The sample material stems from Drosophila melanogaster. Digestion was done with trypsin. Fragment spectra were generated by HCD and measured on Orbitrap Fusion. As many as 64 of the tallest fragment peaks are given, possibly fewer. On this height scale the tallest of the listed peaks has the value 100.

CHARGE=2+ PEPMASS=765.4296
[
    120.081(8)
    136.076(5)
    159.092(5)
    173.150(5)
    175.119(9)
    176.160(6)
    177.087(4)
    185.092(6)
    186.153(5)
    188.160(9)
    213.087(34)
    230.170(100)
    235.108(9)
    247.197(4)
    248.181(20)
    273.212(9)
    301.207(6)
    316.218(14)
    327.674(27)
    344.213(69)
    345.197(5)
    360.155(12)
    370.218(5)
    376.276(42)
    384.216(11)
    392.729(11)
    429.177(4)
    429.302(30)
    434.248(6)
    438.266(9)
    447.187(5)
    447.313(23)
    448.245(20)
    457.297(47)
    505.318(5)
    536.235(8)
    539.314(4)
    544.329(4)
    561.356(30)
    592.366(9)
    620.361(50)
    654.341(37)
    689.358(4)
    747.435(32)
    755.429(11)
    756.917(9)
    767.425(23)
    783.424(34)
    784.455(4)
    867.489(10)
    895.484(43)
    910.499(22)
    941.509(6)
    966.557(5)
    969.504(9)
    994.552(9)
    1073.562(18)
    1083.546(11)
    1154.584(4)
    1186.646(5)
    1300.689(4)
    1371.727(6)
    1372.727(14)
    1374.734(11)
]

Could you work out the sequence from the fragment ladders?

Charge 2+ and m/z 765.4296 put the neutral mass of the precursor at 1528.845 Da.

The y series is read from the C-terminus and starts from water plus a proton (19.018):
y1 376.276: +357.258 = K(+229.16)
y2 447.313: +71.037 = A
y3 561.356: +114.043 = N
y4 747.435: +186.079 = W
y5 910.499: +163.064 = Y
y6 1073.562: +163.063 = Y
y7 1186.646: +113.084 = L/I
Remainder from the last y ion to MH+: 343.21 = N with the terminal +229.16

Reading the b ions from the N-terminus, with a proton (1.007) as the start:
b1 344.213: +343.206 = N with the terminal +229.16
b2 457.297: +113.084 = L/I
b3 620.361: +163.064 = Y
b4 783.424: +163.063 = Y
b5 969.504: +186.080 = W
b6 1083.546: +114.042 = N
b7 1154.584: +71.038 = A
MH+ - H2O - last b ion: 357.26 = K(+229.16)

Peptide matched to the spectrum: (+229.16)-NIYYWNAK(+229.16), computed mass 1528.844 Da. Note that the steps do not separate L from I.

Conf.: 0.99
Explained peaks:
m/z 376.276: y1
m/z 447.313: y2
m/z 561.356: y3
m/z 747.435: y4
m/z 910.499: y5
m/z 1073.562: y6
m/z 1186.646: y7
m/z 344.213: b1
m/z 457.297: b2
m/z 620.361: b3
m/z 783.424: b4
m/z 969.504: b5
m/z 1083.546: b6
m/z 1154.584: b7
m/z 544.329: y3-NH3
m/z 316.218: a1
m/z 429.302: a2
m/z 592.366: a3
m/z 755.429: a4
m/z 941.509: a5
m/z 756.917: parent-NH3(2+)
m/z 136.076: imm(Y)
m/z 159.092: imm(W)
m/z 230.170: cleaved tag